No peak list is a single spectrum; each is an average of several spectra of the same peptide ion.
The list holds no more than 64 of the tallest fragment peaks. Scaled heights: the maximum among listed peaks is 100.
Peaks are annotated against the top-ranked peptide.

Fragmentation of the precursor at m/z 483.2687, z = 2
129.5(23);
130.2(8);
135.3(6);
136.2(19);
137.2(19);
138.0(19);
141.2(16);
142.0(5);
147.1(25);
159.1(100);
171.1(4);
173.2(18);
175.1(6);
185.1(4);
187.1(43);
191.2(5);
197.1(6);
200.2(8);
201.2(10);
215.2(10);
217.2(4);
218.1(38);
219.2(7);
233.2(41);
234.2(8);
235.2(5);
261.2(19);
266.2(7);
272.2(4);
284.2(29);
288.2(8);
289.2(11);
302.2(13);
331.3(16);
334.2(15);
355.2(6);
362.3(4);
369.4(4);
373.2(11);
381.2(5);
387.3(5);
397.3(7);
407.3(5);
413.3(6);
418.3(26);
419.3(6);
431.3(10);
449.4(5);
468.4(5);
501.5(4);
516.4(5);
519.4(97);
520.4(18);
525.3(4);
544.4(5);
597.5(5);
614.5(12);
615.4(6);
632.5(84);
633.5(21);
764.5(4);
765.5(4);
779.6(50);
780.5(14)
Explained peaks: 147.1 (y1) | 218.1 (y2) | 331.3 (y3) | 418.3 (y4) | 519.4 (y5) | 632.5 (y6) | 779.6 (y7) | 187.1 (b2) | 334.2 (b3) | 200.2 (y2-H2O) | 201.2 (y2-NH3) | 614.5 (y6-H2O) | 159.1 (a2) | 520.4 (y5 iso1) | 633.5 (y6 iso1) | 780.5 (y7 iso1)
Suggested sequence: DAFLTSIAK
Est. probability: 99%
Monoisotopic mass: 964.5229 Da
Intensity explained: 57%
Bonds covered: 7 of 8
Residues the ladder does not order: D1-A2

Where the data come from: Sample from Zea mays. Note that fragmentation was by HCD. The fragment scans are low resolution (about ±0.5 m/z).